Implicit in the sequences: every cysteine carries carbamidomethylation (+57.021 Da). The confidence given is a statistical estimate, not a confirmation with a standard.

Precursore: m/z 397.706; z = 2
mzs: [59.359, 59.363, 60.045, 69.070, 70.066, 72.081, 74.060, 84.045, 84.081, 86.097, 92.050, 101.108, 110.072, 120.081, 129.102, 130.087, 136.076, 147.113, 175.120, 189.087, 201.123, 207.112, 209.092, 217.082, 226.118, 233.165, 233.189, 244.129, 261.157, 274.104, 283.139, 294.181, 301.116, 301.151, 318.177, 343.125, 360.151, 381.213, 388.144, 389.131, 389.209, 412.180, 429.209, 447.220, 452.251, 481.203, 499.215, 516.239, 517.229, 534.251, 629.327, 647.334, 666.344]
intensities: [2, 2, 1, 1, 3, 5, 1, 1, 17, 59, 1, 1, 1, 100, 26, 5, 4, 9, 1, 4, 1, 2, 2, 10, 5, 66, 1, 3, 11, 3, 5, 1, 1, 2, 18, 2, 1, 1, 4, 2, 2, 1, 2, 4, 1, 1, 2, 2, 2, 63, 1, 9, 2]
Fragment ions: y1 = 147.113; y3 = 318.177; y4 = 447.220; y6 = 647.334; b2 = 261.157; b5 = 534.251; y1-H2O = 129.102; y1-NH3 = 130.087; y2-NH3 = 244.129; y3-NH3 = 301.151; y4-H2O = 429.209; y5-NH3 = 517.229; y6-H2O = 629.327; b5-H2O = 516.239; a2 = 233.165; SE-CO internal = 189.087; IS internal = 201.123; SE internal = 217.082; SEG internal = 274.104; EGN internal = 301.116; SEGN internal = 388.144; imm(S) = 60.045; imm(E-H2O) = 84.045; imm(K-NH3) = 84.081; imm(L/I) = 86.097; imm(K) = 101.108; imm(F) = 120.081
Peptide: FISEGNK
ID confidence: 99%
Alternatives: none
Bond coverage: 6 of 6 | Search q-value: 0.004 | Precursor neutral mass: 793.397 Da | Stretches of unproven order: none

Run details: The sample: organism: bacterioplankton community (unclassified bacteria); material: seawater, 0.2-3 µm filter fraction (free-living bacteria); setting: coastal North Sea, 1 m depth, spring phytoplankton bloom; time: sampling day 7; time of day: 9 pm (late); fraction: gel slice 19. Digestion was done with trypsin. The peptide ions were fragmented by HCD; the mass spectrometer was Q Exactive.